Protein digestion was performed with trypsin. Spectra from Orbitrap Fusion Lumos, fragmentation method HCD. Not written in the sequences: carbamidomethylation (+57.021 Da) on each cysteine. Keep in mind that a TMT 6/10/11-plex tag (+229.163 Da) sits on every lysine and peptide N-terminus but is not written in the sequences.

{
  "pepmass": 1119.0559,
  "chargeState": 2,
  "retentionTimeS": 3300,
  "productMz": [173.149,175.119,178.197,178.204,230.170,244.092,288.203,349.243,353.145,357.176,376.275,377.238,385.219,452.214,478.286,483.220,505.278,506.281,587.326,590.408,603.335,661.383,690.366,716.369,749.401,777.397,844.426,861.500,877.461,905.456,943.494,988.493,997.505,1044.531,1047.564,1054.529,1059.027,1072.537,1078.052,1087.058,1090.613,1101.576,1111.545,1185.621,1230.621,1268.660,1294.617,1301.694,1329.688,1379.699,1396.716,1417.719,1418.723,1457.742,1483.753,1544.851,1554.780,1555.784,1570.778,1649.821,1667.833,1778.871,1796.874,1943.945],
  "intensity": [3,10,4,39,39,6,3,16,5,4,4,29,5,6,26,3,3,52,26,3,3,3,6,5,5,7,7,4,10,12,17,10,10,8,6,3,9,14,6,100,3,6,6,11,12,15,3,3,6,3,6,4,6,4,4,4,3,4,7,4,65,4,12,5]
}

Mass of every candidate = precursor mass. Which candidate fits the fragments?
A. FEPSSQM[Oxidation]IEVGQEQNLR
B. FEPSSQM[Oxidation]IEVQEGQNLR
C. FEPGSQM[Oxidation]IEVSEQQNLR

B, sequence FEPSSQM[Oxidation]IEVQEGQNLR. How many b and y ions does each candidate match? 13 for A, 15 for B and 5 for C.

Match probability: 0.99
Peaks accounted for: 1087.06 -> precursor-CH4SO++; 1667.83 -> y15-CH4SO; 506.28 -> b2; 230.17 -> cleaved tag; 377.24 -> b1; 587.33 -> y5; 478.29 -> a2; 943.49 -> y8; 349.24 -> a1; 1268.66 -> y11-CH4SO; 1072.54 -> y9; 905.46 -> b6; 1230.62 -> b9-CH4SO; 1796.87 -> y16-CH4SO; 1185.62 -> y10; 877.46 -> a6; 175.12 -> y1; 988.49 -> b7-CH4SO; 844.43 -> y7; 1570.78 -> y14-CH4SO; 777.40 -> b5; 690.37 -> b4; 1396.72 -> y12-CH4SO; 1329.69 -> b10-CH4SO; 1101.58 -> b8-CH4SO; 749.40 -> a5; 716.37 -> y6; 385.22 -> y3-NH3; 1483.75 -> y13-CH4SO; 357.18 -> internal-EVQ; 1457.74 -> b11-CH4SO; 1294.62 -> b9; 603.34 -> b3; 1054.53 -> y9-H2O; 288.20 -> y2